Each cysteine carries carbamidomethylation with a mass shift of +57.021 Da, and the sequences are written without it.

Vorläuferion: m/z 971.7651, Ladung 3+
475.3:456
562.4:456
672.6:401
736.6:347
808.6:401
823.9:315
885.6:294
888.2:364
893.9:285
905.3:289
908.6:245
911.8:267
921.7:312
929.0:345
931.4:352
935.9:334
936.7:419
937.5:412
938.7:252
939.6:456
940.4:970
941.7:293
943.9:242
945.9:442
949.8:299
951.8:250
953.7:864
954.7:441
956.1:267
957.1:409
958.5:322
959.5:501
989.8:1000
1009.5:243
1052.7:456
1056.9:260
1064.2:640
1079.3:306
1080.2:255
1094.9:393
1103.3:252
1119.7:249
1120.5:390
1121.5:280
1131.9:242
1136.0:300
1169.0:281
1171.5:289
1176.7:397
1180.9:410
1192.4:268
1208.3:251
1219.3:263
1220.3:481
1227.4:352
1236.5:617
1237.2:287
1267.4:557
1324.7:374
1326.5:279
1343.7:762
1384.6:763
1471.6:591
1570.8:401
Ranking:
* LMANEEDADMFGFVYQDEFVSSQLK - 0.90
PTMs: none
Chemical formula: C129H189N29O44S2
Monoisotopic mass: 2912.2885 Da
Error: -5.1 ppm
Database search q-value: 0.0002
Protein match: Plexin-A1 (Plxna1, P70206)
Species: Mus musculus
Neutral mass: 2912.273 Da
Peak annotations:
1384.6  b24^2
1343.7  y11
1471.6  b13
1267.4  b11
1220.3  b21^2
475.3  y4
562.4  y5
1052.7  y9
937.5  y8
1180.9  y10
672.6  y11^2
808.6  y7
1570.8  b14
1176.7  b20^2
1120.5  b10
1324.7  b12
931.4  b16^2
736.6  b13^2
823.9  y14^2
1121.5  b10 M+1
1103.3  b10-NH3
938.7  y8 M+1

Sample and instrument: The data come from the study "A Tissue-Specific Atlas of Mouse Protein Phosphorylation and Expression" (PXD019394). The sample was prepared from Mus musculus. Part of a tissue atlas of mouse protein expression and phosphorylation across nine tissues. These runs hold brain protein expression profiled by GeLC-MS, with 12 gel slices, and testis phosphoproteome profiled by SCX fractionation and IMAC enrichment, with 12 fractions each injected twice. Sample conditions: run type: fraction series; material: brain; extract: whole proteome, in-gel tryptic digest; fraction: 2. enzyme=trypsin. Acquisition details: instrument LTQ Orbitrap, fragmentation CID. MS2 resolution: low (0.5 m/z tolerance).